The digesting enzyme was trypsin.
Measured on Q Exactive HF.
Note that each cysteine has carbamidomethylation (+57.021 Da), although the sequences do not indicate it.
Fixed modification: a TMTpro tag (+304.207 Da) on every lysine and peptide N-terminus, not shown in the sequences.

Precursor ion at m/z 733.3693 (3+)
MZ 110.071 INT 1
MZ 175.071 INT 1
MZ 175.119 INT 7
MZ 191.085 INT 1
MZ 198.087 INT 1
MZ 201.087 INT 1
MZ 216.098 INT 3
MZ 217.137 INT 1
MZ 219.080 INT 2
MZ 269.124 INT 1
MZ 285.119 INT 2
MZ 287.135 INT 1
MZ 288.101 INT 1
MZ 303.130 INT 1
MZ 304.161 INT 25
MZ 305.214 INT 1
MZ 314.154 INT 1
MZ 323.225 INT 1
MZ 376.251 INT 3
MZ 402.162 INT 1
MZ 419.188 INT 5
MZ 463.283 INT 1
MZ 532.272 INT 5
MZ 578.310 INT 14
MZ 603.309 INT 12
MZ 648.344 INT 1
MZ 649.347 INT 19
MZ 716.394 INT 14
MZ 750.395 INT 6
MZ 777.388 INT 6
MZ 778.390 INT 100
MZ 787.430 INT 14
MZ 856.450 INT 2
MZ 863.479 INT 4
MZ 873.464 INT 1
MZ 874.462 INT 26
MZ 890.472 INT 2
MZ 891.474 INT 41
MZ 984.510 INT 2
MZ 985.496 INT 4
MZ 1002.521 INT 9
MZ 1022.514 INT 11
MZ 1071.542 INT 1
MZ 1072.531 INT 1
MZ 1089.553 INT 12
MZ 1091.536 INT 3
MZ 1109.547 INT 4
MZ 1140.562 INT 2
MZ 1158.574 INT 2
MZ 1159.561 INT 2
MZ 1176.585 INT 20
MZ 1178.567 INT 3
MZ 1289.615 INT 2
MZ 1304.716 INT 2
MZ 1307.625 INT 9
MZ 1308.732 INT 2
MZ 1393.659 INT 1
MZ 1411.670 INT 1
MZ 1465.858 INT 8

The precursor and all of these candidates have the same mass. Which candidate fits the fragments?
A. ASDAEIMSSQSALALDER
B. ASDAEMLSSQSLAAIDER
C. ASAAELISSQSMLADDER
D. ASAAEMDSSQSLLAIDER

Chosen: A (ASDAEIMSSQSALALDER). The matched b and y ions number 21 for A, 18 for B, 6 for C and 8 for D.

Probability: 99%
Peaks accounted for: 175.071 = int(SS); 175.119 = y(1); 191.085 = int(MS-CO); 198.087 = int(SQ-H2O); 201.087 = int(AE); 216.098 = int(SQ); 219.080 = int(MS); 285.119 = int(SSQ-H2O); 287.135 = y(2)-NH3; 303.130 = int(SSQ); 304.161 = y(2); 305.214 = tag ion; 376.251 = b(1); 402.162 = y(3)-NH3; 419.188 = y(3); 463.283 = b(2); 532.272 = y(4); 578.310 = b(3); 603.309 = y(5); 649.347 = b(4); 716.394 = y(6); 750.395 = a(5); 778.390 = b(5); 787.430 = y(7); 856.450 = y(8)-H2O; 863.479 = a(6); 873.464 = b(6)-H2O; 874.462 = y(8); 891.474 = b(6); 984.510 = y(9)-H2O; 985.496 = y(9)-NH3; 1002.521 = y(9); 1022.514 = b(7); 1071.542 = y(10)-H2O; 1072.531 = y(10)-NH3; 1089.553 = y(10); 1091.536 = b(8)-H2O; 1109.547 = b(8); 1158.574 = y(11)-H2O; 1159.561 = y(11)-NH3; 1176.585 = y(11); 1178.567 = b(9)-H2O; 1289.615 = y(12)-H2O; 1307.625 = y(12); 1393.659 = b(11)-H2O; 1411.670 = b(11)